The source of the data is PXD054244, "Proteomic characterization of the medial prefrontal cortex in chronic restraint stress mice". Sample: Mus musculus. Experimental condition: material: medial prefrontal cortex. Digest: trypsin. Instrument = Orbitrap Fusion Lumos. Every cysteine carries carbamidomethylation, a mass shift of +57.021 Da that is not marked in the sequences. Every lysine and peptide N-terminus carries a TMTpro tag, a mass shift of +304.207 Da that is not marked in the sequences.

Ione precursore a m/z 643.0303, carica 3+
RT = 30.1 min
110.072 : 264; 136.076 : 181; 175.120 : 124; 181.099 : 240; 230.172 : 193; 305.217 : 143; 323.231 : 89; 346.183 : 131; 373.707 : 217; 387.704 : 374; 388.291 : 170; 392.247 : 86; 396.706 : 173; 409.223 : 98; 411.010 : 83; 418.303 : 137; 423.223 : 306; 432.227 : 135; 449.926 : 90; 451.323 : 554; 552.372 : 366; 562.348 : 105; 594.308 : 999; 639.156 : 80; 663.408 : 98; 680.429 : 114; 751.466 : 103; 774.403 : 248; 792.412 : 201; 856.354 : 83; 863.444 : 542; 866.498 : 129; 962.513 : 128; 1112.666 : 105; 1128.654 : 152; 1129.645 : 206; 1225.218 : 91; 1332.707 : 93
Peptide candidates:
1) SSDPTAVVDAQTK (confidence 99%)
Chemical formula: C70[13C]14H141N17[15N]4O29
Calculated monoisotopic mass: 1926.0555 Da
Intensity explained: 49%
Backbone bonds with an ion: 10 of 12
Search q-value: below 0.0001
Residues whose order the peaks leave open: S2-D3, P4-T5
Identified fragments:
110.072 : 264 "?"; 136.076 : 181 "?"; 175.120 : 124 "?"; 181.099 : 240 "?"; 230.172 : 193 "?"; 305.217 : 143 "cleaved tag"; 323.231 : 89 "?"; 346.183 : 131 "?"; 373.707 : 217 "?"; 387.704 : 374 "?"; 388.291 : 170 "?"; 392.247 : 86 "b1"; 396.706 : 173 "?"; 409.223 : 98 "?"; 411.010 : 83 "?"; 418.303 : 137 "?"; 423.223 : 306 "?"; 432.227 : 135 "?"; 449.926 : 90 "?"; 451.323 : 554 "y1"; 552.372 : 366 "y2"; 562.348 : 105 "?"; 594.308 : 999 "b3"; 639.156 : 80 "?"; 663.408 : 98 "y3-NH3"; 680.429 : 114 "y3"; 751.466 : 103 "y4"; 774.403 : 248 "b5-H2O"; 792.412 : 201 "b5"; 856.354 : 83 "?"; 863.444 : 542 "b6"; 866.498 : 129 "y5"; 962.513 : 128 "b7"; 1112.666 : 105 "?"; 1128.654 : 152 "?"; 1129.645 : 206 "?"; 1225.218 : 91 "?"; 1332.707 : 93 "?"